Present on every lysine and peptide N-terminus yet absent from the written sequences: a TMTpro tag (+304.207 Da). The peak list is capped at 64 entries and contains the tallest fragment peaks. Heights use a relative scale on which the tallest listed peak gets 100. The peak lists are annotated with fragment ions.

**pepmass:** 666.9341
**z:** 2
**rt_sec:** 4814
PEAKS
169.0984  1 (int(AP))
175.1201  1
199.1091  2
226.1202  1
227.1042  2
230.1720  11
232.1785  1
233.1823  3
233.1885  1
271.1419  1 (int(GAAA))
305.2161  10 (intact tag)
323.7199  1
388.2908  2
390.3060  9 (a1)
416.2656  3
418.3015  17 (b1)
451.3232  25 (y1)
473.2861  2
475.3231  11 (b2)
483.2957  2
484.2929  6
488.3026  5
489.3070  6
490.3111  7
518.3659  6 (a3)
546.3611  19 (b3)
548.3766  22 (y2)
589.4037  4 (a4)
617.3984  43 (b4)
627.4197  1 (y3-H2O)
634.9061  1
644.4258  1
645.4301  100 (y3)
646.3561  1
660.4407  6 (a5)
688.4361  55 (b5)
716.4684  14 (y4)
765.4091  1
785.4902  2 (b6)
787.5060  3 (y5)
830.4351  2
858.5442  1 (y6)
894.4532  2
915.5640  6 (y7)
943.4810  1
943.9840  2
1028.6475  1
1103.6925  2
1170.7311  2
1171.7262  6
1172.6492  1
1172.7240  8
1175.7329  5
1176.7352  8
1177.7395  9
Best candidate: LGAAAPPK (0.99)
Modified residues: only the fixed ones; Chemical formula: C49[13C]14H107N11[15N]4O15; Calculated monoisotopic mass: 1331.8422 Da; Source protein: Brefeldin A-inhibited guanine nucleotide-exchange protein 2 (Arfgef2, A2A5R2); Residues: 52-59; Protein's organism: Mus musculus; Measured neutral mass: 1331.854 Da

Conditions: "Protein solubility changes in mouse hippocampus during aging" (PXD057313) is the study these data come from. In terms of species, the sample is from Mus musculus. The study examines how protein solubility changes in the mouse hippocampus during aging, profiling soluble and insoluble protein fractions. Samples from different ages and fractions were labelled with 18-plex TMT, pooled, and fractionated by basic pH reverse phase chromatography, so each run holds all conditions. enzyme=trypsin. MS/MS on Orbitrap Exploris 480, fragmentation by HCD.